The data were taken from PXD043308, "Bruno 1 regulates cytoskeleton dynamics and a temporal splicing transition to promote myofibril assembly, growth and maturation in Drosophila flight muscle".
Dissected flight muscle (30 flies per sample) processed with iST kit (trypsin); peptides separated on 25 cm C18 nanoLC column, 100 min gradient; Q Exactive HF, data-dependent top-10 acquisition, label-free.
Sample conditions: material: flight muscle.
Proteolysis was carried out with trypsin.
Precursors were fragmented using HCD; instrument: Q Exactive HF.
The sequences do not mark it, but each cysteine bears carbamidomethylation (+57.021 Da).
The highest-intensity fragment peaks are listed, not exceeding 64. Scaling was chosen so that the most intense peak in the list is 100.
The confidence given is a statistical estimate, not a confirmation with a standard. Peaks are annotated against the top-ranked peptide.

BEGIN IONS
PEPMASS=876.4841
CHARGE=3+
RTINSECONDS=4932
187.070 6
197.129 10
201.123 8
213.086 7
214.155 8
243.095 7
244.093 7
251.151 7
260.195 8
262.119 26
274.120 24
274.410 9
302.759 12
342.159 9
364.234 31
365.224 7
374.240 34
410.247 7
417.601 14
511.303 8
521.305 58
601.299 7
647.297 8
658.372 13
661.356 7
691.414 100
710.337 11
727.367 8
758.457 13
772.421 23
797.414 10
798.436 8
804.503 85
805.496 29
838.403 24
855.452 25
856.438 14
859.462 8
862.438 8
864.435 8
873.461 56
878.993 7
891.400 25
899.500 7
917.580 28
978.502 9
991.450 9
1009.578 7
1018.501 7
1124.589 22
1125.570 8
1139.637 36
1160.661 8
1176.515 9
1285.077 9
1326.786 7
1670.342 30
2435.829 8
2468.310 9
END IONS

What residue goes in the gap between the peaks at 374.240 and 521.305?
It works out to 147.065, which fits phenylalanine (F) (residue mass 147.068).

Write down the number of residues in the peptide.
Its length is 23 residues.

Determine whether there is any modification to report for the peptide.
Modifications to report: none.

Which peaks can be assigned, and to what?
y2 +IK (260.195); y3 +N (374.240); y4 +F (521.305); y6 +GI (691.414); y7 +I (804.503); y8 +L (917.580); y10 +DQ (1160.661); b3 +ILH (364.234); b4 +F (511.303); b5 +F (658.372); b6 +N (772.421); b7 +T (873.461); b10 +PPG (1124.589); b7-H2O (855.452); b7-NH3 (856.438); b12-NH3++ (661.356); internal DQ (244.093); internal LH (251.151); internal FN (262.119)

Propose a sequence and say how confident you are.
ILHFFNTPPGLTEDQLIGIFNIK 99%

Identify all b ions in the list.
b3, b4, b5, b6, b7 and b10.

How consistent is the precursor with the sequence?
We calculate m/z 876.4792, so the error is +5.5 ppm.